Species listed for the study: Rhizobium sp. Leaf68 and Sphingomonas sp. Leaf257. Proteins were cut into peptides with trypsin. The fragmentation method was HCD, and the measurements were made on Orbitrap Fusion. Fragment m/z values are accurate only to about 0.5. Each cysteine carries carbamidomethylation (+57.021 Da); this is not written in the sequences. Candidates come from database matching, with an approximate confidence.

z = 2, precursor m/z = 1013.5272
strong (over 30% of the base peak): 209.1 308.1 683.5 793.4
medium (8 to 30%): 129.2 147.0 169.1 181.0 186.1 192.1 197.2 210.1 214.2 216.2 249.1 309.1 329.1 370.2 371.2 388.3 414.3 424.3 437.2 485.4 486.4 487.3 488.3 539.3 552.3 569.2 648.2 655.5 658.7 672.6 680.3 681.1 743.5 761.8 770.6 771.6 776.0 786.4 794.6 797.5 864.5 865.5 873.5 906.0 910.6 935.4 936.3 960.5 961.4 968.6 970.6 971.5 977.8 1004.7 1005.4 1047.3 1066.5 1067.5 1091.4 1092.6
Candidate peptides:
#1 AHVEDQLAAMYNPVVQLK (confident, 99%)
Mods: none
Monoisotopic mass: 2025.0353 Da
Precursor error: +2.2 ppm
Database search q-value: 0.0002
Protein match: Ribonuclease E (rne, A0ABU5LQ99)
Protein positions: 344-361
Stretches of unproven order: A1-H2, P13-V14, Q16-L17
Peak identities: {"147.0": "y1", "209.1": "b2", "308.1": "b3", "370.2": "y3-H2O", "371.2": "y3-NH3", "388.3": "y3", "437.2": "b4", "487.3": "y4", "488.3": "y4 isotope", "552.3": "b5", "680.3": "b6", "683.5": "y6", "793.4": "b7", "794.6": "b7 isotope", "797.5": "y7", "864.5": "b8", "865.5": "b8 isotope", "935.4": "b9", "960.5": "y8", "1004.7": "parent-H2O++", "1066.5": "b10"}